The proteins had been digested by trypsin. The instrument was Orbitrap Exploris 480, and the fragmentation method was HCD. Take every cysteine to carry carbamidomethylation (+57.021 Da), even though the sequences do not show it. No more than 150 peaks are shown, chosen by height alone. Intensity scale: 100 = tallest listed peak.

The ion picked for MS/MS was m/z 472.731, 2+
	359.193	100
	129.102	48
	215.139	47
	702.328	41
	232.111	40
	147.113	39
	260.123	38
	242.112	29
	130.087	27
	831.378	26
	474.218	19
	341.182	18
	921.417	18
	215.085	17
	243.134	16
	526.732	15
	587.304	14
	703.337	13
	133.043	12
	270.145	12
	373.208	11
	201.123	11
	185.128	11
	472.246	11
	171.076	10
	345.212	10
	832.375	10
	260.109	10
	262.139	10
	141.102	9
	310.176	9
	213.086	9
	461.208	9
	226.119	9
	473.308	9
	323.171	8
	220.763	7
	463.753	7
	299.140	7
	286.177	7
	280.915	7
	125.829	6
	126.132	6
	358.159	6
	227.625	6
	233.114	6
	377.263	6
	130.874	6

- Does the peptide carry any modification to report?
  None.

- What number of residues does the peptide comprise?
  8 residues.

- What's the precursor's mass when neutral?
  Using (m/z − 1.00728) × 2, the mass is 943.447 Da.

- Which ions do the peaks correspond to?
  y1 147.113; y2 262.139; y3 359.193; y5 587.304; y6 702.328; y7 831.378; b2 243.134; b3 358.159; y1-H2O 129.102; y1-NH3 130.087; y3-H2O 341.182; a2 215.139; internal-DP 213.086; y6 13C 703.337; y7 13C 832.375

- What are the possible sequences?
  IEDIDPDK
Confidence in the match: 99%

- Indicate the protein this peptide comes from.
  DnaJ homolog subfamily C member 10 (LOC113497229, A0A7E5VWJ3), residues 896 to 903.

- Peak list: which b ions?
  b2 and b3.